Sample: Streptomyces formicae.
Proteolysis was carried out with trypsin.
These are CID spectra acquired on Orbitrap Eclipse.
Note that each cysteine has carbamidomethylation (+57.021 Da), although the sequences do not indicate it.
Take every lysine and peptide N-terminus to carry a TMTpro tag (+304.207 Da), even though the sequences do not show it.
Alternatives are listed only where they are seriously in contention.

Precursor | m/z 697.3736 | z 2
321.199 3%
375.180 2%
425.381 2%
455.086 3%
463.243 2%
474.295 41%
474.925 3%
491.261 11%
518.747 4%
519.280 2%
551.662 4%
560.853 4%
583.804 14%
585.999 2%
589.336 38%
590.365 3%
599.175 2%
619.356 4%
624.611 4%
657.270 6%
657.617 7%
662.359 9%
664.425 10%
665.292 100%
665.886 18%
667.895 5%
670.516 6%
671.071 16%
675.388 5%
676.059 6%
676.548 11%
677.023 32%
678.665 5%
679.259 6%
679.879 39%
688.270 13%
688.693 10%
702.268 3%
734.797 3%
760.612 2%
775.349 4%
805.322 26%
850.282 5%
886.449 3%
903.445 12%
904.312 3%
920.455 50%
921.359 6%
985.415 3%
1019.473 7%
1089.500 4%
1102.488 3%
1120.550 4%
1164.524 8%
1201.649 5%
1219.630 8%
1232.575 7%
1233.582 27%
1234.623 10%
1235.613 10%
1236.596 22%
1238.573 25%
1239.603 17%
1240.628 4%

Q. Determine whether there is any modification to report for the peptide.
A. No, none.

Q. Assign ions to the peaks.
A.
474.295	y4
589.336	y5
903.445	y8
619.356	b2
920.455	b5
1019.473	b6
1120.550	b7
1219.630	b8
886.449	y8-NH3
1201.649	b8-H2O

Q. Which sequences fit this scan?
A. WQADDVTVR (0.99)

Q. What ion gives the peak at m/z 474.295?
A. You are looking at y4 at m/z 474.295, which corresponds to the last 4 residues (VTVR), charge 1+.